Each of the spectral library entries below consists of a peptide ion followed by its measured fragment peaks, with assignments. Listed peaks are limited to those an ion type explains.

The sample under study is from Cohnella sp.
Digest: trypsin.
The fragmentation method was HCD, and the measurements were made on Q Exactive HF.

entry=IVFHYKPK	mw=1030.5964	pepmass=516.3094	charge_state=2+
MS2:
110.072|41.4(imm. H) 120.081|52.3(imm. F) 129.103|100.0(y1-H2O) 130.087|16.6(y1-NH3) 136.076|58.7(imm. Y)
147.113|29.5(y1) 185.165|93.8(a2) 213.160|54.0(b2) 226.155|18.1(y2-H2O) 244.166|45.5(y2)
285.135|30.2(internal FH) 336.695|26.0(y5++) 410.231|57.9(y6++) 448.197|23.4(internal FHY) 459.765|21.1(y7++)
535.323|26.3(y4) 576.296|18.1(internal FHYK) 672.385|28.5(y5) 819.453|54.6(y6)
$$$$
Match probability: 99%